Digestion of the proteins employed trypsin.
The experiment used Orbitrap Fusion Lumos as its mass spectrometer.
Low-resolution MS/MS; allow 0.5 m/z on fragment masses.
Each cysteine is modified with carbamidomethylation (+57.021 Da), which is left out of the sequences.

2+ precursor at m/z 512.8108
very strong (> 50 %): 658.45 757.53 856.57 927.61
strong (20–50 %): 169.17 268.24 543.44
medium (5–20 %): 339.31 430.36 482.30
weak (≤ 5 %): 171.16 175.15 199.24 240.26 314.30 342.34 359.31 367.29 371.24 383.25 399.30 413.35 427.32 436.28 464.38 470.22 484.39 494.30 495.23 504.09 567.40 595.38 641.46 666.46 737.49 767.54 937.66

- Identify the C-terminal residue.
  Arginine, i.e. R.

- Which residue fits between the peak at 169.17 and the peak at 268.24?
  Delta = 99.07; match: valine (V) (residue mass 99.07).

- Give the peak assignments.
  y1	175.15
y3	359.31
y4	430.36
y5	543.44
y6	658.45
y7	757.53
y8	856.57
y9	927.61
b2	169.17
b3	268.24
b4	367.29
b5	482.30
b6	595.38
b7	666.46
b8	737.49
a4	339.31

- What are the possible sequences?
  PAVVDLAALR
Est. probability: 99%

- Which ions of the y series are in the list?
  y1, y3, y4, y5, y6, y7, y8 and y9.